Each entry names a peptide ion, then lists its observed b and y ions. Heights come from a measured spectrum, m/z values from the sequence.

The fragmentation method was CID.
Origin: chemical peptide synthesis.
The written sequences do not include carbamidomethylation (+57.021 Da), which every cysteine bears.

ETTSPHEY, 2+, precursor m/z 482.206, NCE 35
733.3151, 800 [y6]
632.2675, 2900 [y5]
545.2354, 9999 [y4]
448.1827, 300 [y3]
391.6694, 200 [b7++]
367.1612, 1200 [y6++]
231.0975, 200 [b2]
182.0812, 200 [y1]

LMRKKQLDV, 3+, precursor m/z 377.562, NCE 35
509.2973, 1999 [y8++]
507.2999, 9999 [b8++]
449.7864, 1999 [b7++]
443.7771, 400 [y7++]
393.2444, 200 [b6++]
365.7265, 500 [y6++]
346.1973, 200 [y3]
329.2151, 1100 [b5++]
233.1132, 400 [y2]
118.0863, 500 [y1]

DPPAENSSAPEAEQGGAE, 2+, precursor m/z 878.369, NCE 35
1537.6401, 100 [b16]
1480.6187, 100 [b15]
1423.5972, 600 [b14]
1375.5608, 200 [y14]
1295.5386, 800 [b13]
1246.5182, 300 [y13]
1166.4960, 1000 [b12]
1132.4753, 400 [y12]
1095.4589, 700 [b11]
1045.4432, 400 [y11]
966.4163, 200 [b10]
958.4113, 1200 [y10]
887.3741, 6298 [y9]
869.3635, 9999 [b9]
798.3264, 1100 [b8]
790.3214, 100 [y8]
711.2944, 400 [b7]
661.2787, 700 [y7]
624.2624, 300 [b6]
590.2416, 600 [y6]
510.2195, 300 [b5]
461.1991, 700 [y5]
381.1768, 200 [b4]
333.1405, 200 [y4]

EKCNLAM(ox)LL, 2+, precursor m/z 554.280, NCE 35
976.4590, 900 [b8]
863.3750, 3501 [b7]
850.4161, 2300 [y7]
716.3396, 1600 [b6]
690.3855, 400 [y6]
645.3025, 2199 [b5]
576.3425, 900 [y5]
532.2184, 1600 [b4]
489.7592, 2099 [y8++]
488.7332, 9999 [b8++]
463.2585, 7402 [y4]
432.1911, 1600 [b7++]
418.1755, 400 [b3]
392.2214, 6298 [y3]
258.1448, 300 [b2]
245.1860, 5097 [y2]

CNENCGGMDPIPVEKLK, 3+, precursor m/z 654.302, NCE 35
1248.4442, 500 [b11]
1169.6599, 300 [y10]
1038.6194, 3200 [y9]
923.2805, 2500 [b8]
907.8972, 600 [b16++]
900.9346, 700 [y16++]
851.3551, 100 [b15++]
843.9131, 4699 [y15++]
826.5397, 400 [y7]
792.2399, 600 [b7]
779.3918, 2900 [y14++]
735.2185, 300 [b6]
722.3704, 1400 [y13++]
713.4556, 9999 [y6]
678.1970, 300 [b5]
642.3550, 1999 [y12++]
616.4028, 800 [y5]
613.8443, 600 [y11++]
585.3336, 500 [y10++]
518.1664, 600 [b4]
517.3344, 500 [y4]
413.7735, 200 [y7++]
404.1234, 600 [b3]
388.2918, 300 [y3]
357.2314, 3300 [y6++]
275.0808, 500 [b2]
260.1969, 200 [y2]

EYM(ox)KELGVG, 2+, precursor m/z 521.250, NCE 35
867.3917, 769 [b7]
810.3702, 1025 [b6]
749.3862, 1025 [y7]
602.3508, 3076 [y6]
483.7337, 9999 [b8++]
456.7284, 769 [y8++]
440.1486, 513 [b3]
405.6888, 513 [b6++]
375.1967, 769 [y7++]
345.2133, 1025 [y4]
293.1132, 513 [b2]
232.1292, 3589 [y3]
175.1077, 1025 [y2]

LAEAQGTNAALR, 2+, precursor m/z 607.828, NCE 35
1040.5371, 900 [b11]
1030.5276, 1100 [y10]
927.4531, 600 [b10]
901.4850, 3601 [y9]
856.4159, 600 [b9]
830.4479, 5097 [y8]
785.3788, 300 [b8]
702.3893, 9999 [y7]
671.3359, 400 [b7]
645.3679, 1600 [y6]
570.2882, 500 [b6]
551.2860, 800 [y11++]
544.3202, 1800 [y5]
515.7675, 2099 [y10++]
513.2667, 2800 [b5]
451.2462, 500 [y9++]
430.2773, 900 [y4]
415.7276, 500 [y8++]
385.2082, 1700 [b4]
359.2401, 1200 [y3]
314.1711, 1200 [b3]
288.2030, 900 [y2]
185.1284, 600 [b2]
175.1190, 200 [y1]

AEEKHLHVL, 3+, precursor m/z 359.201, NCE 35
708.3675, 100 [b6]
618.3722, 700 [y5]
502.7798, 3401 [y8++]
481.3133, 7699 [y4]
472.7511, 9999 [b8++]
458.2245, 1100 [b4]
438.2585, 6401 [y7++]
423.2169, 4099 [b7++]
373.7372, 1899 [y6++]
368.2292, 400 [y3]
330.1296, 900 [b3]
309.6897, 2500 [y5++]
298.1454, 800 [b5++]
241.1603, 200 [y4++]
231.1703, 2199 [y2]
229.6159, 100 [b4++]
201.0870, 2500 [b2]
184.6183, 400 [y3++]
132.1019, 1600 [y1]